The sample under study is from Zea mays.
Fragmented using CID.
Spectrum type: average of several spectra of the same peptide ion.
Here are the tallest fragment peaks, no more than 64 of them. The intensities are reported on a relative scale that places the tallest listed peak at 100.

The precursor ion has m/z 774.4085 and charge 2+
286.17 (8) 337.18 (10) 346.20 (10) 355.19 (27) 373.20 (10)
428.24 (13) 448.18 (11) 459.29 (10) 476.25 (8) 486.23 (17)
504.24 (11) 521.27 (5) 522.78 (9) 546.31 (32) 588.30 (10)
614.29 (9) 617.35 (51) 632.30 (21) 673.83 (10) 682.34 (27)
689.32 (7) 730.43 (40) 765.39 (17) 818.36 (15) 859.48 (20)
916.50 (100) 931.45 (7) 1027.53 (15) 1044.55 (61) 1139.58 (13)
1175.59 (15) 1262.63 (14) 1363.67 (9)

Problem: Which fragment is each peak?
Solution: 286.17 is b(3)+; 346.20 is y(3)+; 355.19 is b(4)-H2O+; 373.20 is b(4)+; 448.18 is internal TSMQ; 459.29 is y(4)+; 476.25 is a(5)+; 486.23 is b(5)-H2O+; 504.24 is b(5)+; 522.78 is y(10)++; 546.31 is y(5)+; 588.30 is y(11)++; 614.29 is b(6)-H2O+; 617.35 is y(6)+; 632.30 is b(6)+; 673.83 is y(13)-NH3++; 682.34 is y(13)++; 689.32 is b(7)+; 730.43 is y(7)+; 765.39 is p-H2O++; 818.36 is b(8)+; 859.48 is y(8)+; 916.50 is y(9)+; 931.45 is b(9)+; 1027.53 is y(10)-NH3+; 1044.55 is y(10)+; 1175.59 is y(11)+; 1262.63 is y(12)+; 1363.67 is y(13)+

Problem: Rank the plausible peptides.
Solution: AITSMQGEIASLQAK (99%)

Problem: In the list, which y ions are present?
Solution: y3, y4, y5, y6, y7, y8, y9, y10, y11, y12 and y13.

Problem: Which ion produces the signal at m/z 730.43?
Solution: m/z 730.43 represents y(7)+, namely the last 7 residues (IASLQAK), charge 1+.

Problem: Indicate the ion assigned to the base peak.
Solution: m/z 916.50 is y(9)+: the last 9 residues (GEIASLQAK), charge 1+.